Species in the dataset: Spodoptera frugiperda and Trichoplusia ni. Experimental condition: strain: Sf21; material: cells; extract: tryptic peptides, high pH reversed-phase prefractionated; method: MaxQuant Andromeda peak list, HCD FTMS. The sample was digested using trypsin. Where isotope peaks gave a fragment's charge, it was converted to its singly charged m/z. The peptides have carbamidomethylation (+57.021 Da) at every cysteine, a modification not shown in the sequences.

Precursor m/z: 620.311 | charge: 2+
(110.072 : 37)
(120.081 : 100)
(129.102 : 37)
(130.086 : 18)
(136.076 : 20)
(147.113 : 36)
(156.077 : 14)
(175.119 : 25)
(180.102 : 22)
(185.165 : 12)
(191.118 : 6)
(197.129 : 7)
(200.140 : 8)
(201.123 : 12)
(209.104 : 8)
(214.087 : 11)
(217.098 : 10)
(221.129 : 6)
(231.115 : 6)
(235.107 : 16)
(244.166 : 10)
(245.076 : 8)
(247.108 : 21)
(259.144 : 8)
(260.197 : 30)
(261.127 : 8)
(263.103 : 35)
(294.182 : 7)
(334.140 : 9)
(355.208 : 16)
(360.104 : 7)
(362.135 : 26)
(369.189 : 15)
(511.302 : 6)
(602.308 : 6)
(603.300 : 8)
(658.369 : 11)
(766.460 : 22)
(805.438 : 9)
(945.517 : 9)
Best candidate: FDATFFGVHAK [99%]
PTMs: none; Theoretical neutral mass: 1238.6084 Da; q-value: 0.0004; Observed mass: 1238.607 Da
Fragment assignments: 147.113 = y(1)+ | 355.208 = y(3)+ | 511.302 = y(5)+ | 658.369 = y(6)+ | 805.438 = y(7)+ | 263.103 = b(2)+ | 334.140 = b(3)+ | 129.102 = y(1)-H2O+ | 130.086 = y(1)-NH3+ | 200.140 = y(2)-H2O+ | 201.123 = y(2)-NH3+ | 235.107 = a(2)+ | 209.104 = int(HA) | 110.072 = immonium H | 120.081 = immonium F